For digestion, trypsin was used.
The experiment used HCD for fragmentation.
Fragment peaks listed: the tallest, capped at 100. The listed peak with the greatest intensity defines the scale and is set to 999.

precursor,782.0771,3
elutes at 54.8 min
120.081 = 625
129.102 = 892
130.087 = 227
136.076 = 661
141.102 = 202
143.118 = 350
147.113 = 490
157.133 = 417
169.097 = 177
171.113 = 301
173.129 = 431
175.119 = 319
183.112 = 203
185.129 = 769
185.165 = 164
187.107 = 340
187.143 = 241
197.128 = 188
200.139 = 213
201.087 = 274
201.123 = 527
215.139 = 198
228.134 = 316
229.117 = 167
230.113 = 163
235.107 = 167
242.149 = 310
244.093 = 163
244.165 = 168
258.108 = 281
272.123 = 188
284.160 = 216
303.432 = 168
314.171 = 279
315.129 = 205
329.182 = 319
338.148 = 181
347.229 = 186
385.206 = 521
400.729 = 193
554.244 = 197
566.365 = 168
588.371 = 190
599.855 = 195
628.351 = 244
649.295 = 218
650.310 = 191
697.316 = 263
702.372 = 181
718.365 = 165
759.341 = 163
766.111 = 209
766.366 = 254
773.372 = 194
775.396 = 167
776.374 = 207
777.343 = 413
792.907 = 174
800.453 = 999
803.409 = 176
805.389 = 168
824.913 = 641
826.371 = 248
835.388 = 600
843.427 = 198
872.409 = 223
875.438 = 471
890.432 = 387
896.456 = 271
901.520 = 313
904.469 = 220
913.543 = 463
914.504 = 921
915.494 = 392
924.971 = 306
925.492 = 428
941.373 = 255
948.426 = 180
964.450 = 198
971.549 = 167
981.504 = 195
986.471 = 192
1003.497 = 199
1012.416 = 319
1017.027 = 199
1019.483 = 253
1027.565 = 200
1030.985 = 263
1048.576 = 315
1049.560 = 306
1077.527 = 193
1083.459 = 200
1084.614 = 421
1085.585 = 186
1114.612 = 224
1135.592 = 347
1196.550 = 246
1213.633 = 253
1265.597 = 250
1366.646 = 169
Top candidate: VTEM(ox)TQALLQEGINPDQLTVK
Estimated probability: 99%
Close rivals: none
Formula: C100H170N26O36S | Share of listed intensity explained: 26% | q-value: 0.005 | Residues the ladder does not order: V1-T2, E3-A7, L9-Q10, E11-G12, P15-D16, Q17-L18, T19-V20
Peak assignments: 147.113 (y1); 347.229 (y3); 588.371 (y5); 800.453 (y7); 400.729 (y7(2+)); 914.504 (y8); 1027.565 (y9); 1213.633 (y11); 201.123 (b2); 777.343 (b7); 890.432 (b8); 129.102 (y1-18); 130.087 (y1-17); 925.492 (y17-18(2+)); 183.112 (b2-18); 759.341 (b7-18); 872.409 (b8-18); 173.129 (a2); 315.129 (QEG internal)